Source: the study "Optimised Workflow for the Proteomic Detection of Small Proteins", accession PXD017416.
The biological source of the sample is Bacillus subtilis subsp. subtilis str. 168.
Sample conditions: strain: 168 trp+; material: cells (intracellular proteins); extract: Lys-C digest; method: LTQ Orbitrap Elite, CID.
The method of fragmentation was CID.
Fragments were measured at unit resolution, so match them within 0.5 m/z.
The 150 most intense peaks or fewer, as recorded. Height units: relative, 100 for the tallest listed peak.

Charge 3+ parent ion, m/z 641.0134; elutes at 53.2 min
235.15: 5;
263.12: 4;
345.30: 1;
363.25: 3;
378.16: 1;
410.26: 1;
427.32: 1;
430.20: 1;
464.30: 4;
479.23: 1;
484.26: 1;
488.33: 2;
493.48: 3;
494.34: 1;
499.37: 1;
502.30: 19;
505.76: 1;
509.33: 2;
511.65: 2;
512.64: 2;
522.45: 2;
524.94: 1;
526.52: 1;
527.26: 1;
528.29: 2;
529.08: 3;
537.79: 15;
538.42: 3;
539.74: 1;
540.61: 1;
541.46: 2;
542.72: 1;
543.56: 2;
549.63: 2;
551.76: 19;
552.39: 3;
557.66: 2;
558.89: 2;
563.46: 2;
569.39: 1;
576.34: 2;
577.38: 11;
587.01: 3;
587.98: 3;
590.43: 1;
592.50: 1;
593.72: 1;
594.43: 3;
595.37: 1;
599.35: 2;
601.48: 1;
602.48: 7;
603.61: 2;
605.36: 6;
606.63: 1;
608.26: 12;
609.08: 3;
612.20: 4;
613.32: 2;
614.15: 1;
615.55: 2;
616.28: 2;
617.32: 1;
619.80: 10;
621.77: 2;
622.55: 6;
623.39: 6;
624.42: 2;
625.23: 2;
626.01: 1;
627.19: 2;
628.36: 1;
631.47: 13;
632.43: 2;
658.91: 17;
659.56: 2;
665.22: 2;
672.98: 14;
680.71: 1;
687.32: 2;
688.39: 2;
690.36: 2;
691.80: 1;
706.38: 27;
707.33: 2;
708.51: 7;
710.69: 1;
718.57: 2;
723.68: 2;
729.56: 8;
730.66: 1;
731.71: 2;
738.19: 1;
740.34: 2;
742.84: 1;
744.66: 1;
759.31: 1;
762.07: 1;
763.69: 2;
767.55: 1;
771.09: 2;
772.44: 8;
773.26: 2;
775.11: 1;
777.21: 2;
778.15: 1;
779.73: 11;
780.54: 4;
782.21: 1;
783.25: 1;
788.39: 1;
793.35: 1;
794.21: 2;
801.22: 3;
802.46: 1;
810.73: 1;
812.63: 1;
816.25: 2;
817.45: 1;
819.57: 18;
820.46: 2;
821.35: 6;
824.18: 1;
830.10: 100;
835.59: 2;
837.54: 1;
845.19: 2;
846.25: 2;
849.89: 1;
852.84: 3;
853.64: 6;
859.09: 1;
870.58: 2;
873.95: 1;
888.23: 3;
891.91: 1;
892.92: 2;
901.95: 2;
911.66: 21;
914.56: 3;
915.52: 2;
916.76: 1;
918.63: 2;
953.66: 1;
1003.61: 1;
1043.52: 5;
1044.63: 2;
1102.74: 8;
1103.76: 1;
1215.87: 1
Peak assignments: 363.25: y3 +ESK, 464.30: y4 +T, 577.38: y5 +I, 706.38: y6 +E, 819.57: y7 +I, 537.79: y9^2 +RV, 602.48: y10^2 +E, 658.91: y11^2 +L, 708.51: y12^2 +V, 772.44: y13^2 +Q, 830.10: y14^2 +D, 911.66: y15^2 +Y, 263.12: b2 +VY, 605.36: b5 +DQV, 718.57: b6 +L, 502.30: b8^2 +ER, 1102.74: b9 +V, 551.76: b9^2, 672.98: b11^2 +IE, 729.56: b12^2 +I, 779.73: b13^2 +T, 888.23: b15^2 +ES, 235.15: a2, 608.26: b10^2 or y15^3, 707.33: y6 13C, 820.46: y7 13C, 1103.76: b9 13C
Top candidate: VYDQVLERVIEITESK 0.99
Calculated monoisotopic mass: 1920.0204 Da
Share of listed intensity explained: 59%
Bonds covered: 14 of 15
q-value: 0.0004
Protein: 1-pyrroline-5-carboxylate dehydrogenase 2 (putC, P94391)
Observed mass: 1920.018 Da
Residues the ladder does not order: E14-S15